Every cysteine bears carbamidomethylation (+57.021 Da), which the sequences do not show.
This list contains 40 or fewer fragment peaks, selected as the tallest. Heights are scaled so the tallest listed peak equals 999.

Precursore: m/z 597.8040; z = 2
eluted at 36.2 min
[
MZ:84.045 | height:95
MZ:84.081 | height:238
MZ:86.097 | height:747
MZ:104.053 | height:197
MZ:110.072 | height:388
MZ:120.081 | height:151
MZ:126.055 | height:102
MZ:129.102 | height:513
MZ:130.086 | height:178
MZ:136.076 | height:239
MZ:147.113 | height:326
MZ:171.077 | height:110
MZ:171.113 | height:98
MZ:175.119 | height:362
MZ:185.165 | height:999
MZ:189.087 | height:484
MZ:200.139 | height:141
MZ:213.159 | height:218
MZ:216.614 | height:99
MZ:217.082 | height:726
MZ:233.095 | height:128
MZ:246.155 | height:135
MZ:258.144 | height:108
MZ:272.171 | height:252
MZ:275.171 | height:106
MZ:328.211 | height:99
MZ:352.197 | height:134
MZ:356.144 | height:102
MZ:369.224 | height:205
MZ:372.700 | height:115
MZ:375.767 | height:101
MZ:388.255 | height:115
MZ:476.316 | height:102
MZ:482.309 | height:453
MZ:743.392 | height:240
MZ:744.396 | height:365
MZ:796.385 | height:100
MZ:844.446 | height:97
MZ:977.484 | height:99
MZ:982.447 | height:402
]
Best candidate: VIGEDGQSVYK (0.90)
Calculated monoisotopic mass: 1193.5928 Da
Precursor error: +0.5 ppm
Share of listed intensity explained: 41%
Species: Mus musculus
Neutral mass: 1193.593 Da
Order not shown by the fragments: V1-I2, G3-E4, D5-Y10
Explained peaks:
ion	m/z
y_1	147.113
y_7	796.385
y_9	982.447
b_2	213.159
y_1-H2O	129.102
y_1-NH3	130.086
a_2	185.165
imm(E-H2O)	84.045
imm(K-NH3)	84.081
imm(L/I)	86.097
imm(Y)	136.076

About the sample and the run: The biological source of the sample is Mus musculus. Jejunum enterocyte lysates (Triton X-100/NP40); lactose-agarose pull-down with on-bead trypsin/LysC digestion, or Gal3-His Ni-NTA pull-down, SDS-PAGE band, in-gel digestion, StageTip desalting; nanoLC-MS/MS on Q Exactive HF-X or Orbitrap Fusion. Conditions of this sample: strain: C57BL/6; material: jejunum enterocytes. Proteolysis was carried out with trypsin. Frag. method: HCD.